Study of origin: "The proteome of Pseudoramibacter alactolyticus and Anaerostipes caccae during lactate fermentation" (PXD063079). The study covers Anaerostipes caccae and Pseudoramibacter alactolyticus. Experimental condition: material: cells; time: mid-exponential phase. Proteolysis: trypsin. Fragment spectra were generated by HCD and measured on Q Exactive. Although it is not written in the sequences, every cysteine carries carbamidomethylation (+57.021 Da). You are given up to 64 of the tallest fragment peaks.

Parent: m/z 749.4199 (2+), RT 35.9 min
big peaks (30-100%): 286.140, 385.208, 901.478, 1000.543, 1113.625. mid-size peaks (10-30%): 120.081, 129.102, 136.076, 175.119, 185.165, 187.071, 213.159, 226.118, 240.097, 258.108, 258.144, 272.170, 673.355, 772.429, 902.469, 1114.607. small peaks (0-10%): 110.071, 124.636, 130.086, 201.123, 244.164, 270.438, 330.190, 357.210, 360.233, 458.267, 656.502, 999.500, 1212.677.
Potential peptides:
  ADVVIVEVNTSVPR (99%)
Formula: C65H112N18O22
Calculated monoisotopic mass: 1496.8199 Da
Matched intensity: 72%
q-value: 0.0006
Organism: Pseudoramibacter alactolyticus
Order not fixed by the main ion series: A1-D2, N9-T10, S11-V12
Peak annotations:
ion	m/z
y9	1000.543
b3	286.140
y10	1113.625
y8	901.478
b4	385.208
y7	772.429
y2	272.170
y6	673.355
a3	258.144
internal VI	213.159
y1	175.119
b2	187.071
internal VI-28	185.165
a4	357.210
y4	458.267
y11	1212.677